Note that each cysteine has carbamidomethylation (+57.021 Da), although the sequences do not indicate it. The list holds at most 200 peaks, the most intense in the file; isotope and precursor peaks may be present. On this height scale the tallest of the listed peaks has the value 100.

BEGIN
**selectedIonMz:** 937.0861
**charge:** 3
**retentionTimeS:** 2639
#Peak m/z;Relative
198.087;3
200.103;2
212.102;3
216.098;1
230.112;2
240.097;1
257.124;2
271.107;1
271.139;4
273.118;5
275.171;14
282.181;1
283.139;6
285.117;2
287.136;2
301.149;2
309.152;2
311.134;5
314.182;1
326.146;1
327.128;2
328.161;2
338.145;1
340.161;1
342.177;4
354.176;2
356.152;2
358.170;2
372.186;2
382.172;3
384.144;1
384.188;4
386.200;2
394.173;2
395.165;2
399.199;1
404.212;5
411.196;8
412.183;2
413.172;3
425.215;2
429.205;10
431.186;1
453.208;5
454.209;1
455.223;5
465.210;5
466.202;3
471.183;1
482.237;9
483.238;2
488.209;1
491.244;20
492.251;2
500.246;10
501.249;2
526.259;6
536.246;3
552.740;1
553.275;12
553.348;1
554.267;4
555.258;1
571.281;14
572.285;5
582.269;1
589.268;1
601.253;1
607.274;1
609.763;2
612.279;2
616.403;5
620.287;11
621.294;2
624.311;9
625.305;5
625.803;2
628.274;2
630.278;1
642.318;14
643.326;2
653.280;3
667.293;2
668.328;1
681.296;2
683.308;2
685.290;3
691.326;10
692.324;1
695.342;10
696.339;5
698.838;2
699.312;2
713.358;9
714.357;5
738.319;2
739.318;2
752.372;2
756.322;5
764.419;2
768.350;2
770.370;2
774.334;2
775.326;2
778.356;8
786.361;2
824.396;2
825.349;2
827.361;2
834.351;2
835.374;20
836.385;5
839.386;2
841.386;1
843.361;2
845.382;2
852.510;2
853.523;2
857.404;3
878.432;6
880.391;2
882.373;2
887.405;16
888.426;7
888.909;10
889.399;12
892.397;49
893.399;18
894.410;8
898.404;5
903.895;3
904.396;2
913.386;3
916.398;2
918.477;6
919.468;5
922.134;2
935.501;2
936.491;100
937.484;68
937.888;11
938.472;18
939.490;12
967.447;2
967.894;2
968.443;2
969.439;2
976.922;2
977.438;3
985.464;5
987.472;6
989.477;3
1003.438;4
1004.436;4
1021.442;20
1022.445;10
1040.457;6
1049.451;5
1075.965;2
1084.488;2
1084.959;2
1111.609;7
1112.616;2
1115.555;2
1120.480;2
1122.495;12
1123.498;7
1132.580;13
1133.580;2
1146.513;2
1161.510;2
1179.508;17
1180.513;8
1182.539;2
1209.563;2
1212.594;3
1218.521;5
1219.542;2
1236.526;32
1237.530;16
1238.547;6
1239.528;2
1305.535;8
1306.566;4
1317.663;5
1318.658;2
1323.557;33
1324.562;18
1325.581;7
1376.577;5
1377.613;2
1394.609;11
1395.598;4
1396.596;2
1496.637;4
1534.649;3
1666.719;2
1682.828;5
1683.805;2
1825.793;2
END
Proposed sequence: ATQGAAAAAGSGAGTGGGTASGGTEGGSAESEGAK, 0.99
Formula: C108H177N37O51
Theoretical neutral mass: 2808.2394 Da
Error: -1.0 ppm
Bond coverage: 25 of 34
From protein: Heterogeneous nuclear ribonucleoprotein D0 (HNRNPD, Q14103)
Species: Homo sapiens
Observed mass: 2808.236 Da
Interpreted peaks: 892.397 y10 | 1323.557 y15 | 1236.526 y14 | 491.244 y5 | 835.374 y9 | 1021.442 y11 | 1324.562 y15 M+1 | 893.399 y10 M+1 | 1179.508 y13 | 1237.530 y14 M+1 | 571.281 b7 | 275.171 y3 | 642.318 b8 | 553.275 b7-H2O | 1122.495 y12 | 620.287 y6 | 1394.609 y16 | 1022.445 y11 M+1 | 429.205 b5 | 691.326 y7 | 695.342 b9-H2O | 500.246 b6 | 624.311 b8-H2O | 482.237 b6-H2O | 713.358 b9 | 1180.513 y13 M+1 | 778.356 y8 | 1305.535 y15-H2O | 894.410 y10 M+2 | 411.196 b5-H2O | 1123.498 y12 M+1 | 283.139 b3-H2O | 1218.521 y14-H2O | 273.118 int AGSG | 696.339 b9-H2O M+1 | 836.385 y9 M+1 | 714.357 b9 M+1 | 572.285 b7 M+1 | 1376.577 y16-H2O | 404.212 y4 | 985.464 b13 | 1004.436 y11-H2O M+1 | 1003.438 y11-H2O | 271.139 int GAAA | 857.404 b11 | 212.102 int TQ-H2O | 903.895 y22-H2O 2+ | 1534.649 y18-H2O | 198.087 int AGS-H2O | 653.280 y15-H2O 2+ | 358.170 b4 | 621.294 y6 M+1 | 968.443 b13-NH3 | 770.370 b10 | 1075.965 y27-NH3 2+ | 1666.719 y20 | 328.161 int QGAA | 969.439 b13-NH3 M+1 | 230.112 int TQ | 1161.510 y13-H2O | 301.149 b3 | 904.396 y22-H2O 2+ M+1 | 1182.539 b16-H2O | 825.349 y20-NH3 2+ | 967.447 b13-H2O | 839.386 b11-H2O | 483.238 b6-H2O M+1 | 501.249 b6 M+1 | 200.103 int GAA | 412.183 b5-NH3 | 1146.513 y29-H2O 2+ | 492.251 y5 M+1 | 643.326 b8 M+1 | 609.763 y14-H2O 2+ | 752.372 b10-H2O | 976.922 y24 2+ | 386.200 y4-H2O | 287.136 int TQG | 257.124 int QGA | 216.098 int AGS | 552.740 y12-H2O 2+ | 692.324 y7 M+1 | 340.161 b4-H2O

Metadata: Sample organism: Homo sapiens. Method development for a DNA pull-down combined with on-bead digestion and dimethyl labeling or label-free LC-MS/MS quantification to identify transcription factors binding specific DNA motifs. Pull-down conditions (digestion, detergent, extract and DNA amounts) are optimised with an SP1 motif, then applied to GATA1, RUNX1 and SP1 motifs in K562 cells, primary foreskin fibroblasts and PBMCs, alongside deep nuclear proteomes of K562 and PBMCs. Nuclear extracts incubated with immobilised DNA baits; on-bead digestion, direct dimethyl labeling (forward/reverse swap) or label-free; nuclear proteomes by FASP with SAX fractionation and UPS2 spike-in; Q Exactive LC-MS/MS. Recorded for this sample: strain: K562; treatment: none (nuclear proteome); extract: nuclear extract, FASP digest; method: label-free, SAX fractionation; fraction: SAX pH 11. Tandem mass spectra were obtained by HCD.